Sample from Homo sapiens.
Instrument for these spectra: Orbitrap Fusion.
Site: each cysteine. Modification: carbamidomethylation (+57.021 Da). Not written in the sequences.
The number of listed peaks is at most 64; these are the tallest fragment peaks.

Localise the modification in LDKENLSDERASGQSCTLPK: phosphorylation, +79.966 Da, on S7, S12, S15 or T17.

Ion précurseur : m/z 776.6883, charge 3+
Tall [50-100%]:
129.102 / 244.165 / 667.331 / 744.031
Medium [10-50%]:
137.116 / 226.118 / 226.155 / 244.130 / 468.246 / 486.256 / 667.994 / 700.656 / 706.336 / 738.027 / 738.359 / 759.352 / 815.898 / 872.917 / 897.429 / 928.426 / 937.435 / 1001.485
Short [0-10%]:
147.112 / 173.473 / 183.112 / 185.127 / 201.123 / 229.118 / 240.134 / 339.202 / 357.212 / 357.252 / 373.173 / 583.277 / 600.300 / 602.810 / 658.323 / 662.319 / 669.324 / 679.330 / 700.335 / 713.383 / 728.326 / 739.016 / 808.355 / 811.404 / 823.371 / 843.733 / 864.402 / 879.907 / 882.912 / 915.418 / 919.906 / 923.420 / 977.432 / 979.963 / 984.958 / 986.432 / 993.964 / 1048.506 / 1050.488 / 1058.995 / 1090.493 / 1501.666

y11++ at 602.810, y12++ at 667.331 and y10 at 1048.506 can be matched with the modification on S7, but not with it on S12. The modification must be on S7, not on S15, to fit y11++ at 602.810, y12++ at 667.331 and y10 at 1048.506. Putting the modification on S7 matches y11++ at 602.810, y12++ at 667.331 and y10 at 1048.506; putting it on T17 does not. So it is S7: LDKENLS[Phospho]DERASGQSCTLPK.

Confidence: 0.95
Ions assigned: 129.102 = y1-H2O | 147.112 = y1 | 201.123 = a2 | 226.155 = y2-H2O | 229.118 = b2 | 244.130 = internal-DK | 244.165 = y2 | 339.202 = b3-H2O | 357.212 = b3 | 357.252 = y3 | 373.173 = internal-DKE | 468.246 = b4-H2O | 486.256 = b4 | 583.277 = b5-NH3 | 600.300 = b5 | 602.810 = y11++ | 658.323 = y12-H2O++ | 667.331 = y12++ | 700.656 = y18+++ | 713.383 = b6 | 744.031 = parent-H3PO4+++ | 759.352 = y14-H3PO4++ | 808.355 = y14++ | 815.898 = y15-H3PO4++ | 872.917 = y16-H3PO4++ | 897.429 = b8-H3PO4 | 937.435 = b17-H3PO4++ | 993.964 = b18-H3PO4++ | 1001.485 = y18-H3PO4++ | 1048.506 = y10 | 1050.488 = y18++ | 1058.995 = y19-H3PO4++